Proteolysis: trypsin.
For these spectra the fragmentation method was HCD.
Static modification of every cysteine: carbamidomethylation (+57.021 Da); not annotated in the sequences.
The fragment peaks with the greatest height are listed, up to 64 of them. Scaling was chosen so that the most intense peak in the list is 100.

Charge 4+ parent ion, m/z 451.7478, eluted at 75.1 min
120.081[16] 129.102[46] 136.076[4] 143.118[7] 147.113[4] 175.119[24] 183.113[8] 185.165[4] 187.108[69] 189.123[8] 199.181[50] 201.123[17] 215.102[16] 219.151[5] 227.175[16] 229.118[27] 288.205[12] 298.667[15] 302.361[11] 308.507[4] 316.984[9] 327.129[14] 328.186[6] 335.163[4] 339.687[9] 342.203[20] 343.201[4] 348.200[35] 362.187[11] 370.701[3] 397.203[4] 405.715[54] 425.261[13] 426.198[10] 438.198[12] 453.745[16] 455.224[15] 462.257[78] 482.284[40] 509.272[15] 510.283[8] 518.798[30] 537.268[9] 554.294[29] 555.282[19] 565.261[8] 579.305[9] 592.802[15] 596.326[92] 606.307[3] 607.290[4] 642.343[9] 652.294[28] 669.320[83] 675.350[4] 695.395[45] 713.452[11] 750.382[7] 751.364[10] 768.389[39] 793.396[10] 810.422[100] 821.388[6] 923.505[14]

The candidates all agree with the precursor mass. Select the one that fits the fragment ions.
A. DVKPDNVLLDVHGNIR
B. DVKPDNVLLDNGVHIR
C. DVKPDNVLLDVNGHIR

DVKPDNVLLDVNGHIR (C). b and y ions matched in the spectrum: 18 for A, 17 for B and 20 for C.

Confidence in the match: 99%
Peak labels: y7 810.42 | y5 596.33 | b6 669.32 | y8 2+ 462.26 | a2 187.11 | y7 2+ 405.72 | int(LL-CO) 199.18 | y6 695.40 | y4 482.28 | b7 768.39 | y6 2+ 348.20 | y9 2+ 518.80 | b6-NH3 652.29 | int(LD) 229.12 | y1 175.12 | int(LLD) 342.20 | b5 555.28 | int(LD-CO) 201.12 | b2 215.10 | int(LL) 227.18 | y8-NH3 2+ 453.75 | int(KPDN) 455.22 | y5 2+ 298.67 | int(PDN) 327.13 | y8 923.51 | y3 425.26 | y2 288.21 | b7-NH3 751.36 | y7-NH3 793.40 | int(PDNV) 426.20 | b5-H2O 537.27 | y5-NH3 579.31 | y6-NH3 2+ 339.69 | y9-NH3 2+ 510.28 | b7-H2O 750.38 | int(LDV) 328.19 | y7-NH3 2+ 397.20 | y8 3+ 308.51 | b3 343.20 | b6 2+ 335.16